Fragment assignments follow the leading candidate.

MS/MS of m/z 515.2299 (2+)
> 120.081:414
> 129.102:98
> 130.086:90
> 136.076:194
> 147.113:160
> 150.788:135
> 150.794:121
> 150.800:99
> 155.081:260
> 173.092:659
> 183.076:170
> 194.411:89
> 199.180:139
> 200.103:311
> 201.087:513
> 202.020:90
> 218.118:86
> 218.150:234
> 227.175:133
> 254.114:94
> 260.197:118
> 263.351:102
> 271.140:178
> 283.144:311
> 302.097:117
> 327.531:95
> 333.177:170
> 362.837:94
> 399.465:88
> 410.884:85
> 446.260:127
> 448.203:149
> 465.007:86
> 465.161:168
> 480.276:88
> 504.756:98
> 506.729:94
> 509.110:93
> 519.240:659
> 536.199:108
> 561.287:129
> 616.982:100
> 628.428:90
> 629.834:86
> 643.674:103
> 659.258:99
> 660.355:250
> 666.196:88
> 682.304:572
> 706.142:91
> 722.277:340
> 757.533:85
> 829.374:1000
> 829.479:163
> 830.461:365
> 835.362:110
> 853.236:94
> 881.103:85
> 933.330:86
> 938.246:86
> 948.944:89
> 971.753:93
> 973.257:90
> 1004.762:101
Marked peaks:
- immonium F, 120.08
- y1-H2O, 129.10
- y1-NH3, 130.09
- immonium Y, 136.08
- y1, 147.11
- a2, 173.09
- b2-H2O, 183.08
- b2, 201.09
- y2, 218.15
- ADD internal, 302.10
- y3, 333.18
- y4, 448.20
- YADD internal, 465.16
- y5, 519.24
- y6, 682.30
- y7, 829.37
Candidate peptides:
  AEFYADDAK (99%)
Mods: none | Elemental formula: C46H64N10O17 | Calculated mass: 1028.4451 Da | Mass error: +0.2 ppm | Intensity explained: 47% | Precursor neutral mass: 1028.445 Da | Residues the ladder does not order: A1-E2

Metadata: Material from Chlamydomonas reinhardtii was analysed. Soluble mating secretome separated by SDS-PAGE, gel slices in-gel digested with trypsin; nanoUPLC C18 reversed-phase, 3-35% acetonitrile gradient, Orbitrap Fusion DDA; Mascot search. Recorded for this sample: material: soluble secretome of mating gametes; extract: SDS-PAGE gel slice, tryptic digest. Digestion protease: trypsin. Mass spectrometer: Orbitrap Fusion.